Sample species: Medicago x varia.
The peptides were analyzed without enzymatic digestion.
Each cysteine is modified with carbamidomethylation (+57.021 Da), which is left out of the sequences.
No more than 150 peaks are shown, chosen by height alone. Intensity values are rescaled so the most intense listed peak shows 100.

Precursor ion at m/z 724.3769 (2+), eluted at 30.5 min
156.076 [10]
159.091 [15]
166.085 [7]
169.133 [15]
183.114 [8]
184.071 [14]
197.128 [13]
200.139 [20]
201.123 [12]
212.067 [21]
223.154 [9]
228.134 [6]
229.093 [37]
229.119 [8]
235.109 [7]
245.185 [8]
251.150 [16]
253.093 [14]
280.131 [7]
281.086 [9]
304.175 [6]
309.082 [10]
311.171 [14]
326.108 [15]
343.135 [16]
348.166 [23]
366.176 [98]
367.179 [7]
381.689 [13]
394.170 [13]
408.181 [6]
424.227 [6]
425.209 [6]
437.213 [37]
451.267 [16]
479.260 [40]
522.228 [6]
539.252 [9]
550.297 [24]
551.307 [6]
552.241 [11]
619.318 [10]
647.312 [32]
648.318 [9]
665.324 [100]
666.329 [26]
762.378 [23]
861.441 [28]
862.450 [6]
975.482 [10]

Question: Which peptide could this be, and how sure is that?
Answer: LDHLADPVNNNIL
Reliability: 0.99

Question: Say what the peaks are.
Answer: 245.185 [y2+], 229.119 [b2+], 366.176 [b3+], 479.260 [b4+], 550.297 [b5+], 665.324 [b6+], 762.378 [b7+], 381.689 [b7++], 861.441 [b8+], 975.482 [b9+], 348.166 [b3-H2O+], 647.312 [b6-H2O+], 201.123 [a2+], 451.267 [a4+], 169.133 [internal PV-CO], 197.128 [internal PV], 200.139 [internal NI-CO], 223.154 [internal HL-CO], 228.134 [internal NI], 229.093 [internal NN], 251.150 [internal HL], 253.093 [internal DH], 311.171 [internal PVN], 343.135 [internal NNN], 437.213 [internal DHLA], 367.179 [b3+ isotope], 648.318 [b6-H2O+ isotope], 666.329 [b6+ isotope], 862.450 [b8+ isotope]

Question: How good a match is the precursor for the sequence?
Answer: Theory gives m/z 724.3806; the error is then -5.1 ppm.

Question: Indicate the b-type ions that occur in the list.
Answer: b2, b3, b4, b5, b6, b7, b8 and b9.

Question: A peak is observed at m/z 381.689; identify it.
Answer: The ion b7++ accounts for m/z 381.689: the first 7 residues (LDHLADP), charge 2+.

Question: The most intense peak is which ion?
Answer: That peak, m/z 665.324, is b6+: the first 6 residues (LDHLAD), charge 1+.